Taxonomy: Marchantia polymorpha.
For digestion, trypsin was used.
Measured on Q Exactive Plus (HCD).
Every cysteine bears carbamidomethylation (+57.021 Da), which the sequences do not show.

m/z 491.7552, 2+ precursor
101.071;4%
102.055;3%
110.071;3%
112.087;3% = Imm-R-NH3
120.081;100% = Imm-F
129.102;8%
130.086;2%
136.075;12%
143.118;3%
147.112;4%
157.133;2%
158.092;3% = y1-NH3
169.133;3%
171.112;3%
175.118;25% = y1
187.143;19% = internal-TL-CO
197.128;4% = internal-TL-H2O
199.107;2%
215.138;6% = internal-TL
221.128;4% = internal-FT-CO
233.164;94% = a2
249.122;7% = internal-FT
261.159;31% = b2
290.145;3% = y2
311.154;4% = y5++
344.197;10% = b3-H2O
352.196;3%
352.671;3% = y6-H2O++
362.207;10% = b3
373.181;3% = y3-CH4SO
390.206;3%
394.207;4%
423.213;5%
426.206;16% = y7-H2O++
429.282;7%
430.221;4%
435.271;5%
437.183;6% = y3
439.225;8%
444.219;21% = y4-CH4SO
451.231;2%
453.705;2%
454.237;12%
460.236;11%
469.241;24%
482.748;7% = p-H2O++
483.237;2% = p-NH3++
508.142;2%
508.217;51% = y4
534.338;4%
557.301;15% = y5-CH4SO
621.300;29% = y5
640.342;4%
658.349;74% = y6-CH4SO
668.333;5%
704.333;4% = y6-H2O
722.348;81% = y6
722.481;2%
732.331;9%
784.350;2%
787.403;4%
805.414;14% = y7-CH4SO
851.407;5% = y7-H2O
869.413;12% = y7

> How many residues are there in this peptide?
A total of 8 residues.

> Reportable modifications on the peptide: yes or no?
Yes. Mods: oxidation on M6.

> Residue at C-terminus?
Residue: arginine (R).

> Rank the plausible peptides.
LFTLAM[+15.9949]DR
How sure: firm, 99%

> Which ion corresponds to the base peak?
Assignment for m/z 120.081: Imm-F, i.e. the immonium ion of phenylalanine.

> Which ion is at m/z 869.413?
m/z: 869.413 | Ion: y7 | Description: the last 7 residues (FTLAMDR), charge 1+

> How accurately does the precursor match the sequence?
By calculation the m/z is 491.7550, which means an error of +0.5 ppm.